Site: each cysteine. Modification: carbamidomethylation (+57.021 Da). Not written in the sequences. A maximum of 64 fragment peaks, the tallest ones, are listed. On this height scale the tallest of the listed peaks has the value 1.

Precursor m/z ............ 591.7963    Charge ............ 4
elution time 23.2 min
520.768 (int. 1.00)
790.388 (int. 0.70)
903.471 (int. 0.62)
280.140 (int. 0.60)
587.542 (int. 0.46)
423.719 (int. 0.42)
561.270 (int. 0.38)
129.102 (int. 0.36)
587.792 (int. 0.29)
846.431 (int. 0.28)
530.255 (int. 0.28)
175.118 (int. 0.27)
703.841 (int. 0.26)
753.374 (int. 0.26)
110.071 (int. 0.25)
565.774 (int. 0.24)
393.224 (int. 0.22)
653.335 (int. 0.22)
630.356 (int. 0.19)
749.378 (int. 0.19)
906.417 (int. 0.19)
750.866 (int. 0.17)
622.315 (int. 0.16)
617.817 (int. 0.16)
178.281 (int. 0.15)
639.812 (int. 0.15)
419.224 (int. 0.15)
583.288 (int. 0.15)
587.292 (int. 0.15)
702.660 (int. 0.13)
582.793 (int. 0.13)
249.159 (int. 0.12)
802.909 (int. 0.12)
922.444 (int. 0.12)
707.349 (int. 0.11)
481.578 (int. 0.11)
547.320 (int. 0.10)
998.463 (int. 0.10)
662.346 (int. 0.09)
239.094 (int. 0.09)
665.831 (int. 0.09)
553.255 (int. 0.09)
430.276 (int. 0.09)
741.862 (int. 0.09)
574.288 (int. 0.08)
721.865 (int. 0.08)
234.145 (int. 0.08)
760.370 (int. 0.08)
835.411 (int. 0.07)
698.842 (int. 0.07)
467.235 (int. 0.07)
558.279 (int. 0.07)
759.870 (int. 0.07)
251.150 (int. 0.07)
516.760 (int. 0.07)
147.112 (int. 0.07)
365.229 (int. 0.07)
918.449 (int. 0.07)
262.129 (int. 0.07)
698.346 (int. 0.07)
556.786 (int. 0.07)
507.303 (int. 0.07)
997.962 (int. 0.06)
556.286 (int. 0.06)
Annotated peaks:
110.071 imm H
129.102 y1-H2O
147.112 y1
234.145 y2
419.224 y4
423.719 y8++
467.235 y9++
481.578 y14+++
530.255 b9++
547.320 y5
561.270 y11++
565.774 b10++
583.288 y17+++
587.292 precursor-H2O++++
587.542 precursor-NH3++++
587.792 precursor-NH3++++ isotope
617.817 y12++
622.315 b11++
653.335 y13++
662.346 y6
665.831 b12++
707.349 b13-H2O++
721.865 y14++
749.378 y7
750.866 b14-H2O++
759.870 b14++
760.370 b14++ isotope
835.411 b7
846.431 y8
922.444 b8
997.962 y19++
998.463 y19++ isotope
First choice: KLQCSAFSHALSTSPSDKGQSK
Confidence: 99%
Mods: only the fixed ones
Chemical formula: C99H162N30O35S
Mass error: +0.9 ppm
Explained intensity: 47%
Cleavages seen: 16 of 21
Protein match: Protein dispatched homolog 1 (DISP1, Q96F81)
Location: 1148-1169
Taxon: Homo sapiens
Measured neutral mass: 2363.156 Da
Stretches of unproven order: K1-Q3, C4-S5, A6-F7, G19-Q20

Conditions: The sample comes from Homo sapiens. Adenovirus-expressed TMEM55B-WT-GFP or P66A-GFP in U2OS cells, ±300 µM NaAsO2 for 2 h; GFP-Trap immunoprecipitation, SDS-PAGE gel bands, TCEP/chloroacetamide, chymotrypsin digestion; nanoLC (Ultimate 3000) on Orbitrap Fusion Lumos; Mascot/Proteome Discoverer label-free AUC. Recorded for this sample: strain: U2OS; material: cells; genotype: overexpression of TMEM55B-GFP; extract: GFP immunoprecipitation, gel bands. Precursors were fragmented using HCD; instrument: Orbitrap Fusion Lumos.